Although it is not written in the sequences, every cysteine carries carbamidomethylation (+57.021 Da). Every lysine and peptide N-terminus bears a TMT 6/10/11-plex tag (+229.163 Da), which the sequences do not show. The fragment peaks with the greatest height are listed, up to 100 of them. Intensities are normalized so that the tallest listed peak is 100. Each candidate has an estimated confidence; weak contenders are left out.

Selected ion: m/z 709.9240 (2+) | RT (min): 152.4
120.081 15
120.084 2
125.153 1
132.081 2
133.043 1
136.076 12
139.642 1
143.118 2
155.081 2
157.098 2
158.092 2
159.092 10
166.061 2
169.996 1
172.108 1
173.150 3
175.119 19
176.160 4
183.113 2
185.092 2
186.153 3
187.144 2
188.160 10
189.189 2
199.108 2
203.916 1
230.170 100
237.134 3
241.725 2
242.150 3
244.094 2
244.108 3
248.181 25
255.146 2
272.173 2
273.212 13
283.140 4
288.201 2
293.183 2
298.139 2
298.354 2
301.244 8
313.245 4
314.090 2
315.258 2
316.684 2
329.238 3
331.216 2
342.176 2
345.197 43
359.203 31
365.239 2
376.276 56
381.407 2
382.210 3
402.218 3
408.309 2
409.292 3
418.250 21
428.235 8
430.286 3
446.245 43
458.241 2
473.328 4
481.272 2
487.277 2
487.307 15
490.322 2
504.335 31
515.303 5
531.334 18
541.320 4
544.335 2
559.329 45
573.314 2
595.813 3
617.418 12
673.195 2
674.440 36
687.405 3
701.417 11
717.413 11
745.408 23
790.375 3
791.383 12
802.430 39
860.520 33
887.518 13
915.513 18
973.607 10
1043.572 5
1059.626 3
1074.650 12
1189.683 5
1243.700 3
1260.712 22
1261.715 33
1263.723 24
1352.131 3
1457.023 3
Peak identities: 376.276 [y1]; 504.335 [y2]; 617.418 [y3]; 674.440 [y4]; 860.520 [y5]; 973.607 [y6]; 487.307 [y6^2]; 1074.650 [y7]; 345.197 [b1]; 446.245 [b2]; 559.329 [b3]; 745.408 [b4]; 802.430 [b5]; 915.513 [b6]; 1043.572 [b7]; 428.235 [b2-H2O]; 541.320 [b3-H2O]; 418.250 [a2]; 531.334 [a3]; 717.413 [a4]; 887.518 [a6]; 701.417 [prec-NH3^2]; 242.150 [int(IQ)]; 244.108 [int(WG)]; 458.241 [int(TLWG)]; 159.092 [immonium W]; 230.170 [intact tag]
Match: DTLWGIQK
Reliability: 99%
Also possible: nothing close
Matched intensity: 63% | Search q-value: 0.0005 | From protein: L-lactate dehydrogenase A chain (LDHA, P00338) | Protein positions: 321-328 | Protein's organism: Homo sapiens | Measured neutral mass: 1417.833 Da

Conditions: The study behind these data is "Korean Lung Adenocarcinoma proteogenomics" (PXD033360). In terms of species, the sample is from Homo sapiens. Sample details: material: lung tissue; clinical group: never-smoker lung adenocarcinoma without EGFR or ALK alteration; extract: tryptic peptides, high-pH reversed-phase fraction, global proteome; fraction: 13. Digestion enzyme: trypsin. Peptides were fragmented with HCD and the spectra were recorded on Q Exactive.